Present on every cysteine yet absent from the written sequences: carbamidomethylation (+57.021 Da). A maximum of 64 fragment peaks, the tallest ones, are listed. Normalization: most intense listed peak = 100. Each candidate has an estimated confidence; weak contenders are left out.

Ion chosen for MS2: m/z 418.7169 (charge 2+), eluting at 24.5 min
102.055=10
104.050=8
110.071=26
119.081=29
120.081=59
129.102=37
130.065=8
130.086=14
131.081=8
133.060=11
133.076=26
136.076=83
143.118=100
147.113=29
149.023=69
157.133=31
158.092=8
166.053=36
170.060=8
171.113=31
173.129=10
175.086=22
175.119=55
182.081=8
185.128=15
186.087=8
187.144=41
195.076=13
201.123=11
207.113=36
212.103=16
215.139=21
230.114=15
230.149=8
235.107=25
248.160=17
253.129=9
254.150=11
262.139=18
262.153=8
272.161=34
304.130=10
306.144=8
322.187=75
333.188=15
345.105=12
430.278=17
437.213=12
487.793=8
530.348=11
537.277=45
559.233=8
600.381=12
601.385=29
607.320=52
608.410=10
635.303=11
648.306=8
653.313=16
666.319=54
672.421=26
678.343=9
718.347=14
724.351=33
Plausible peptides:
1) GIEGFASR, fairly high
Modifications: none
Calculated monoisotopic mass: 835.4188 Da
Intensity explained: 28%
Bonds covered: 5 of 7
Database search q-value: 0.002
Measured neutral mass: 835.419 Da
Residues whose order the peaks leave open: G1-I2, G4-F5
Fragment ions: {"Imm-E": 102.055, "Imm-F": 120.081, "a(2)": 143.118, "y(1)-17": 158.092, "b(2)": 171.113, "y(1)": 175.119, "y(2)": 262.153, "a(3)": 272.161, "internal-FAS": 306.144, "y(3)": 333.188, "y(5)": 537.277, "y(6)-18": 648.306, "y(6)": 666.319}

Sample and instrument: Organisms in this study: Homo sapiens and Mycobacterium tuberculosis H37Rv. Sample conditions: material: exhaled breath condensate; extract: total protein, trypsin digest. Proteolysis: trypsin. Spectrometer: Q Exactive HF-X.